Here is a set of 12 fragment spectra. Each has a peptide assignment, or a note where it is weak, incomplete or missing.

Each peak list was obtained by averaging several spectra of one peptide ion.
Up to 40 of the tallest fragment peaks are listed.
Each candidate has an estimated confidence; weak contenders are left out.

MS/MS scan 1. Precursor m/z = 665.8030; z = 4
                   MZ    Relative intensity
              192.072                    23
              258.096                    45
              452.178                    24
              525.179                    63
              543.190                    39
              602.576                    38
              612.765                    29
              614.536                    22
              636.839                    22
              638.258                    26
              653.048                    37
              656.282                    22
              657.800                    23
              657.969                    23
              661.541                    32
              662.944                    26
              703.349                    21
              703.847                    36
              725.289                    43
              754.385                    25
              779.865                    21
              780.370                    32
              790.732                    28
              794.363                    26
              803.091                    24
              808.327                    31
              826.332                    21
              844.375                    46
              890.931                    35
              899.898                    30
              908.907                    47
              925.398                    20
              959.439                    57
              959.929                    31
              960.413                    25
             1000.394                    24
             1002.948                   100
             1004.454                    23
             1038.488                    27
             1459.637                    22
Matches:
- AHSC(cam)SLSTEEVFHHLMDQMSSVK [strong, 90%]
Share of listed intensity explained: 51%
Explained peaks: 1002.948 [y17²⁺]; 525.179 [b5-H2O]; 959.439 [y16²⁺]; 908.907 [y15²⁺]; 725.289 [b7-H2O]; 543.190 [b5]; 661.541 [precursor-NH3⁴⁺]; 780.370 [y13²⁺+i]; 959.929 [y16²⁺+i]; 899.898 [y15-H2O²⁺]; 1038.488 [y9]; 638.258 [b6-H2O]; 794.363 [y7]; 656.282 [b6]; 1459.637 [y12]; 826.332 [b8-H2O]; 779.865 [y13²⁺]; 925.398 [y8]

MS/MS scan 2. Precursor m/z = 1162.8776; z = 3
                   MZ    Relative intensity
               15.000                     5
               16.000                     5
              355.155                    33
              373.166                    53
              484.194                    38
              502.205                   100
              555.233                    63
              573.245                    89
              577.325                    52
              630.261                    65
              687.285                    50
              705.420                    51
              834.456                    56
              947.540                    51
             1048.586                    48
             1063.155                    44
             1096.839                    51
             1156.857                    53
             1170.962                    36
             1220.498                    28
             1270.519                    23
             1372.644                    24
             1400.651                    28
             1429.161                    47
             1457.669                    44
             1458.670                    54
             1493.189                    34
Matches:
- AETAEAGGGGGGAEEERPYEEYEVTIEKPYGLK [strong, 90%]
Share of listed intensity explained: 80%
Explained peaks: 502.205 [b5]; 573.245 [b6]; 630.261 [b7]; 555.233 [b6-H2O]; 834.456 [y7]; 373.166 [b4]; 1156.857 [precursor-H2O³⁺]; 577.325 [y5]; 947.540 [y8]; 705.420 [y6]; 687.285 [b8]; 1048.586 [y9]; 1429.161 [y26²⁺]; 1457.669 [y27²⁺]; 484.194 [b5-H2O]; 1493.189 [y28²⁺]; 355.155 [b4-H2O]; 1400.651 [y25²⁺]; 1270.519 [b25²⁺]

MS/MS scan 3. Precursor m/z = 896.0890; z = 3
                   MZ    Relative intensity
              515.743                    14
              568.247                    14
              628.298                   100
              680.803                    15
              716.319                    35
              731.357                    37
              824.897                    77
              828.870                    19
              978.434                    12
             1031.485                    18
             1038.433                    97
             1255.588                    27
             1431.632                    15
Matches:
- DGTHDPATTAAPPAGAPQPAMPSAETAR [weak, 60%]
- other [weak, 40%]
Explained peaks: 628.298 [y12²⁺]; 1038.433 [b11]; 824.897 [y17²⁺]; 731.357 [y7]; 716.319 [b16²⁺]; 1255.588 [y12]; 828.870 [b18²⁺]; 1431.632 [b16]; 680.803 [b15²⁺]; 515.743 [y10²⁺]; 568.247 [b12²⁺]; 978.434 [b21²⁺]

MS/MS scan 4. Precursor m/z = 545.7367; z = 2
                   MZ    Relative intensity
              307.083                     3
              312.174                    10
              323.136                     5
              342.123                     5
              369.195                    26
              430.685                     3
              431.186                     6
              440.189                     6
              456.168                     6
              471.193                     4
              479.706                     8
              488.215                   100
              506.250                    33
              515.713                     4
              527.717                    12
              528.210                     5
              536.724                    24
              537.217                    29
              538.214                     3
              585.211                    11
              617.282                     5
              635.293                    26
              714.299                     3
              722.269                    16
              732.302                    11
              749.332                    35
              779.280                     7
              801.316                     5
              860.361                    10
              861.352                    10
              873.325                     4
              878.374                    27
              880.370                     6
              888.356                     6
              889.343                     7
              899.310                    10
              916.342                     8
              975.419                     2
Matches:
- DPENEHGHR [very strong, 99%]
Share of listed intensity explained: 87%
Explained peaks: 488.215 [y8²⁺]; 749.332 [y6]; 506.250 [y4]; 537.217 [precursor-NH3²⁺]; 878.374 [y7]; 369.195 [y3]; 635.293 [y5]; 536.724 [precursor-H2O²⁺]; 722.269 [b6]; 585.211 [b5]; 732.302 [y6-NH3]; 860.361 [y7-H2O]; 861.352 [y7-NH3]; 899.310 [b8-NH3]; 312.174 [y2]; 479.706 [y8-NH3²⁺]; 916.342 [b8]; 779.280 [b7]; 456.168 [b4]; 888.356 [a8]; 431.186 [y7-NH3²⁺]; 342.123 [b3]; 617.282 [y5-H2O]; 430.685 [y7-H2O²⁺]; 975.419 [y8]

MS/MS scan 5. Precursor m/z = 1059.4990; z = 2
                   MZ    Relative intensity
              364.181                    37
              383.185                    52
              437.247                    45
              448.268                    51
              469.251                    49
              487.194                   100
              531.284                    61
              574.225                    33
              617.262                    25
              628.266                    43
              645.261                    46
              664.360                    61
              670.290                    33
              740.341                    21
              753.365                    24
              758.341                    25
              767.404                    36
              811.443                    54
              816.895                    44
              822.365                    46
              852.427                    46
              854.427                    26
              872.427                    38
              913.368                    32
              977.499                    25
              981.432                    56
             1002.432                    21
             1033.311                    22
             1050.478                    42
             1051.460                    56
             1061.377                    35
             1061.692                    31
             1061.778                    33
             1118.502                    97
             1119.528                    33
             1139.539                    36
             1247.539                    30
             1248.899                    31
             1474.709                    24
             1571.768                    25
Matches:
- DELESALIEHEMGDTSTIK [very strong, 99%]
Share of listed intensity explained: 34%
Explained peaks: 487.194 [b4]; 1118.502 [y10]; 981.432 [y9]; 448.268 [y4]; 645.261 [b6]; 1050.478 [precursor-H2O²⁺]; 1119.528 [b10-H2O]; 574.225 [b5]; 1247.539 [y11]; 758.341 [b7]; 617.262 [a6]; 740.341 [b7-H2O]

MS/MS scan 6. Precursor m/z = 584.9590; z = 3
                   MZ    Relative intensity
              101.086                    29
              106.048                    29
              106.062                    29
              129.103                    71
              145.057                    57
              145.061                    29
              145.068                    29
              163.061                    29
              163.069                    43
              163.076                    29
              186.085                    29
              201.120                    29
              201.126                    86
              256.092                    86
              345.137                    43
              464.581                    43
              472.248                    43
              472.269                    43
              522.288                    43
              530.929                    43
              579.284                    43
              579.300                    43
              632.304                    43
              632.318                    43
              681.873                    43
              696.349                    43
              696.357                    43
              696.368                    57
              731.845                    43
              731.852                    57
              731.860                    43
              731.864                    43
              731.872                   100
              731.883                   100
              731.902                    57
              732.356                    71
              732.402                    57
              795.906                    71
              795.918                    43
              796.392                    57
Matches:
- DIKDAAQHRIDQAQGS [strong, 90%]
Share of listed intensity explained: 29%
Explained peaks: 731.872 [b13²⁺]; 201.126 [a2]; 795.906 [b14²⁺]; 163.069 [y2]; 345.137 [y4-NH3]; 472.248 [b4]; 579.284 [precursor-NH3³⁺]; 632.318 [b11²⁺]; 696.357 [b12²⁺]; 106.048 [y1]; 145.061 [y2-H2O]

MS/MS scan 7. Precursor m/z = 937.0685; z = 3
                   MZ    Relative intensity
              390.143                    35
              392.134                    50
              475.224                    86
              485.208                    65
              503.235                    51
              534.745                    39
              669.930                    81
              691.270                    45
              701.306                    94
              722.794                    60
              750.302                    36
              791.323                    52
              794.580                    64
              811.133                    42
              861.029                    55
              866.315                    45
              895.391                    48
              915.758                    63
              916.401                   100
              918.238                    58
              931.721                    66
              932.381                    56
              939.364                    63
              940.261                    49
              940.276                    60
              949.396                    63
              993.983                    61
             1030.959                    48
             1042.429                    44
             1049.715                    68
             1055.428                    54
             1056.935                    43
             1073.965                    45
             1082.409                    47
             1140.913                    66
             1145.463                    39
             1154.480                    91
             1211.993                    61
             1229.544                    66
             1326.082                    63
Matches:
- C(cam)AGTLC(cam)SDILHHSC(cam)ERPDTC(cam)TYR [strong, 90%]
Share of listed intensity explained: 31%
Explained peaks: 916.401 [y14²⁺]; 475.224 [a5]; 485.208 [b5-H2O]; 949.396 [b16²⁺]; 722.794 [y11²⁺]; 1055.428 [b18²⁺]; 791.323 [y12²⁺]; 503.235 [b5]; 1073.965 [y17²⁺]; 534.745 [y8²⁺]; 1145.463 [y18-NH3²⁺]; 750.302 [b7]; 390.143 [b4]

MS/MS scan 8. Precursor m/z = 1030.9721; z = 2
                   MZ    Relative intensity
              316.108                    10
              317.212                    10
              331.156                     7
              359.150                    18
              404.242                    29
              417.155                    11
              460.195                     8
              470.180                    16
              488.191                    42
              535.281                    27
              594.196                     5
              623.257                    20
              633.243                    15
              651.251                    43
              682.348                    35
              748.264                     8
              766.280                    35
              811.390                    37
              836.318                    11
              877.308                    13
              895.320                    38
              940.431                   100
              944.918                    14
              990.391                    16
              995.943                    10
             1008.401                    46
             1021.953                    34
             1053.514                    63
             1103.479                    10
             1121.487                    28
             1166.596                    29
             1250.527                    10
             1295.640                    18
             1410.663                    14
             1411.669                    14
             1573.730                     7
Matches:
- ATGEEYDELIEEFMSAVK [very strong, 99%]
Share of listed intensity explained: 97%
Explained peaks: 940.431 [y8]; 1053.514 [y9]; 1008.401 [b9]; 651.251 [b6]; 488.191 [b5]; 895.320 [b8]; 811.390 [y7]; 682.348 [y6]; 766.280 [b7]; 1021.953 [precursor-H2O²⁺]; 1166.596 [y10]; 404.242 [y4]; 1121.487 [b10]; 535.281 [y5]; 623.257 [a6]; 1295.640 [y11]; 359.150 [b4]; 990.391 [b9-H2O]; 470.180 [b5-H2O]; 633.243 [b6-H2O]; 1411.669 [y12+i]; 944.918 [y16²⁺]; 1410.663 [y12]; 877.308 [b8-H2O]; 417.155 [int(TGEE)]; 1103.479 [b10-H2O]; 317.212 [y3]; 316.108 [int(GEE)]; 1250.527 [b11]; 748.264 [b7-H2O]; 460.195 [a5]; 331.156 [a4]; 1573.730 [y13]

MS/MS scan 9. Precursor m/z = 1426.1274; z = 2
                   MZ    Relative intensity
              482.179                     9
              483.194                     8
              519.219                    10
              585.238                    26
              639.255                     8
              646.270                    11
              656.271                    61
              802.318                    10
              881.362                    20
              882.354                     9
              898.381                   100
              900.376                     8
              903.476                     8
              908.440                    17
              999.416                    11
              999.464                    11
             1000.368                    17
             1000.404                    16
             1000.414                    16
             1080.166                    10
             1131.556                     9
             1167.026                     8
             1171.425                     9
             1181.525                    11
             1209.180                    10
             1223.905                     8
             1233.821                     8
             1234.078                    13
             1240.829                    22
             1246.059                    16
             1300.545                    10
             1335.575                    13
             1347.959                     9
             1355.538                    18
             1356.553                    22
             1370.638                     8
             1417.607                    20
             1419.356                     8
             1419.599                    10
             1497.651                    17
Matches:
- ANC(cam)PAAAGN(deam)GDGNLAPLDTATPTAFDNAY [strong, 85%]
- other [very weak, 15%]
Share of listed intensity explained: 54%
Explained peaks: 898.381 [y8]; 656.271 [b7]; 585.238 [b6]; 1356.553 [b15+i]; 881.362 [y8-NH3]; 1417.607 [precursor-NH3²⁺]; 1355.538 [b15]; 1000.368 [b11]; 999.416 [y9]; 646.270 [int(PTAFDN)]; 1171.425 [b13]; 882.354 [y8-NH3+i]; 482.179 [y4]; 639.255 [b7-NH3]

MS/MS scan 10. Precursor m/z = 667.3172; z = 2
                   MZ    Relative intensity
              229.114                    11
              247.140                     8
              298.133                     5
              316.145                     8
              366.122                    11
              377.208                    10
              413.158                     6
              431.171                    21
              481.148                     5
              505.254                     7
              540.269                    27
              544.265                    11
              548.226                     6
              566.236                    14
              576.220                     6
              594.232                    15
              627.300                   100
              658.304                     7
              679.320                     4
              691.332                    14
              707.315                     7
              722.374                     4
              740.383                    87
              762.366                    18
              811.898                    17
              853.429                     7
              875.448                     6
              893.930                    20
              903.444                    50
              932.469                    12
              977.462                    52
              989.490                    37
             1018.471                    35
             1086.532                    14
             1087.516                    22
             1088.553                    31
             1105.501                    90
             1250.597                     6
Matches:
- DISDYLSYTTR [very strong, 99%]
Share of listed intensity explained: 64%
Explained peaks: 627.300 [y5]; 1105.501 [y9]; 740.383 [y6]; 903.444 [y7]; 1018.471 [y8]; 540.269 [y4]; 431.171 [b4]; 594.232 [b5]; 566.236 [a5]; 229.114 [b2]; 366.122 [int(SDY)]; 377.208 [y3]; 316.145 [b3]; 658.304 [precursor-H2O²⁺]; 707.315 [b6]; 413.158 [b4-H2O]; 576.220 [b5-H2O]; 298.133 [b3-H2O]; 679.320 [a6]; 722.374 [y6-H2O]

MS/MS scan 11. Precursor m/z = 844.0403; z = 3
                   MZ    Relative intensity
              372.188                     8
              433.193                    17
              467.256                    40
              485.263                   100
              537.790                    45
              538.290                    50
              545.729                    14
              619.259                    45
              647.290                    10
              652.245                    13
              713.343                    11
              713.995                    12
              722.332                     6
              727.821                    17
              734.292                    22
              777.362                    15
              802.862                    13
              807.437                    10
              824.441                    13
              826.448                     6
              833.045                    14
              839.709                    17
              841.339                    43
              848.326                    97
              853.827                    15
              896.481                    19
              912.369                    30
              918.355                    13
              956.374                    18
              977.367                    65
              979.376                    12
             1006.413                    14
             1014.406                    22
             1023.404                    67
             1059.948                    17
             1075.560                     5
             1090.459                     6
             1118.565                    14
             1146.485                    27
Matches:
- AAALSAPIEAGEEDDLENDGEEER [strong, 90%]
Share of listed intensity explained: 56%
Explained peaks: 485.263 [b6]; 848.326 [y7]; 1023.404 [y18²⁺]; 977.367 [y8]; 619.259 [y5]; 467.256 [b6-H2O]; 1014.406 [y18-H2O²⁺]; 734.292 [y6]; 433.193 [y3]; 853.827 [y15²⁺]; 545.729 [y9²⁺]; 918.355 [y16²⁺]; 824.441 [b9]; 652.245 [y11-NH3²⁺]; 1090.459 [y9]

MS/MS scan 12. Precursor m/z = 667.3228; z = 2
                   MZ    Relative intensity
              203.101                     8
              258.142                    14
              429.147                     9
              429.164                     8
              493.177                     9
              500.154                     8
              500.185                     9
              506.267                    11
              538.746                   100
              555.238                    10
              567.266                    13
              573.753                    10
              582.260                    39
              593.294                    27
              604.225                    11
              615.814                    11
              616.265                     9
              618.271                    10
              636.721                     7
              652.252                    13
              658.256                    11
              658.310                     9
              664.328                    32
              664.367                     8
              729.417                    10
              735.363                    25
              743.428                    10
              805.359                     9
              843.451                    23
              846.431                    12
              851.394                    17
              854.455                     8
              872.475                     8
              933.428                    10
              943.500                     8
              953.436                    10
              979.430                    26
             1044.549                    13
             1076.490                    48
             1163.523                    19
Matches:
- AVSPEDAAAFAER [very strong, 99%]
Share of listed intensity explained: 55%
Explained peaks: 538.746 [y10²⁺]; 1076.490 [y10]; 582.260 [y11²⁺]; 664.328 [y6]; 593.294 [y5]; 979.430 [y9]; 735.363 [y7]; 1163.523 [y11]; 258.142 [b3]; 555.238 [int(PEDAAA)]; 573.753 [y11-NH3²⁺]; 658.310 [precursor-H2O²⁺]

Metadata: The biological source of the sample is Zea mays. Tandem mass spectra were obtained by CID.